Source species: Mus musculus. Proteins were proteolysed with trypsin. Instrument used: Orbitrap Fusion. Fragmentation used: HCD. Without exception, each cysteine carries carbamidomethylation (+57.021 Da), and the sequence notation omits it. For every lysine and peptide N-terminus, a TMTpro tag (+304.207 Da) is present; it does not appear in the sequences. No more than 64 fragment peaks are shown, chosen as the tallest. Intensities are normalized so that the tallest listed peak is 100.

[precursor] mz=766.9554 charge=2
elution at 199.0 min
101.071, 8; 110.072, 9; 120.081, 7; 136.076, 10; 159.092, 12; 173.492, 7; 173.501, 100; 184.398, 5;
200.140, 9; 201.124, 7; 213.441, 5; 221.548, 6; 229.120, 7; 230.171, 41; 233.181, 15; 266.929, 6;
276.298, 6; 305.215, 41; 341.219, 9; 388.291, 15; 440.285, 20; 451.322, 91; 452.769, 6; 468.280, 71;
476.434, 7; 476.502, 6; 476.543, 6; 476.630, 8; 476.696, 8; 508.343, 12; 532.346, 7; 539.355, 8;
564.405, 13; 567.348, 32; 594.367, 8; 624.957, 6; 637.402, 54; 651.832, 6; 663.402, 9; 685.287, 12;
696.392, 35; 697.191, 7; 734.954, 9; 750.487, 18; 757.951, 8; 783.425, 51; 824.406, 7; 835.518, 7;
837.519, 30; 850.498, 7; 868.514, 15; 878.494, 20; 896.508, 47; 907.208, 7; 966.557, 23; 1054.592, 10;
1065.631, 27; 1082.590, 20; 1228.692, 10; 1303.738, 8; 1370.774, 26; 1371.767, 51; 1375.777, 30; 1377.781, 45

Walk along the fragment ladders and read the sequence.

The 2+ precursor ion, m/z 766.9554, has neutral mass 1531.896 Da.

y series | from C-terminus | start H2O + H+ (19.018):
y1 451.322: +432.304 = K(+304.21)
y2 637.402: +186.080 = W
y3 750.487: +113.085 = L/I
y4 837.519: +87.032 = S
y5 966.557: +129.038 = E
y6 1065.631: +99.074 = V
MH+ exceeds the last y ion by 467.27, corresponding to Y with the terminal +304.21

Stepping through the b ions from the N-terminus, beginning from a proton (1.007):
b1 468.280: +467.273 = Y with the terminal +304.21
b2 567.348: +99.068 = V
b3 696.392: +129.044 = E
b4 783.425: +87.033 = S
b5 896.508: +113.083 = L/I
b6 1082.590: +186.082 = W
Between the last b ion and the whole peptide (MH+ - H2O): 432.30 = K(+304.21)

The peptide YVESLWK is the match, with a theoretical mass of 1531.890 Da. The mass differences alone cannot distinguish L from I.

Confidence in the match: 99%
Assigned peaks:
  451.322 y1
  468.280 b1
  637.402 y2
  783.425 b4
  896.508 b5
  305.215 cleaved tag
  696.392 b3
  567.348 b2
  837.519 y4
  1065.631 y6
  966.557 y5
  440.285 a1
  1082.590 b6
  878.494 b5-H2O
  750.487 y3
  868.514 a5
  159.092 immonium W
  136.076 immonium Y
  1054.592 a6
  757.951 prec-H2O²⁺
  539.355 a2
  201.124 int. SL
  229.120 int. VE